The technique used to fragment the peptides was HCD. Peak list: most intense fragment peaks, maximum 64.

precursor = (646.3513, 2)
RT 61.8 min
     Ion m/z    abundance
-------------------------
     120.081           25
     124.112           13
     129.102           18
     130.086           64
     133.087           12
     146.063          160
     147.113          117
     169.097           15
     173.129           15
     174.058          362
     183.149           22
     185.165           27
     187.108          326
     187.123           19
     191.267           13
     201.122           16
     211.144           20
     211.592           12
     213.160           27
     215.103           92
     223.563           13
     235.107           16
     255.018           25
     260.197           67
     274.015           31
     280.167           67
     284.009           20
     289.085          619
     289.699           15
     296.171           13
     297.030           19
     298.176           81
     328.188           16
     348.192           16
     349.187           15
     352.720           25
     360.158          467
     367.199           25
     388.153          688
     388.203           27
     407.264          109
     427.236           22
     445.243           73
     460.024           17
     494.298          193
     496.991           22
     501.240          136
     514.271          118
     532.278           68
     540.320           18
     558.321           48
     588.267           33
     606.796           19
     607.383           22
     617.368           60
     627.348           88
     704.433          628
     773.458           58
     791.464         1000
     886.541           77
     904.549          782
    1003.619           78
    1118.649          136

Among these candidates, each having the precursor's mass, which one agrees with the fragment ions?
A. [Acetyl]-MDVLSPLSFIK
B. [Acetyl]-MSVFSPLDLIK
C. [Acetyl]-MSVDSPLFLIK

Answer: A, [Acetyl]-MDVLSPLSFIK. Number of matched b and y ions: 16 for A, 5 for B and 5 for C.

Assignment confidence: confident, 99%
Matched peaks:
147.11 → y1 +K
260.20 → y2 +I
407.26 → y3 +F
494.30 → y4 +S
607.38 → y5 +L
704.43 → y6 +P
352.72 → y6^2
791.46 → y7 +S
904.55 → y8 +L
1003.62 → y9 +V
1118.65 → y10 +D
174.06 → b1 +[Acetyl]-M
289.09 → b2 +D
388.15 → b3 +V
501.24 → b4 +L
588.27 → b5 +S
129.10 → y1-18
130.09 → y1-17
773.46 → y7-18
886.54 → y8-18
146.06 → a1
360.16 → a3
173.13 → internal LS-28
183.15 → internal PL-28
185.17 → internal VL-28
187.11 → internal DV-28
201.12 → internal LS
211.14 → internal PL
213.16 → internal VL
215.10 → internal DV
235.11 → internal SF
280.17 → internal LSP-18
298.18 → internal LSP
328.19 → internal DVL
348.19 → internal LSF
445.24 → internal PLSF
120.08 → F immonium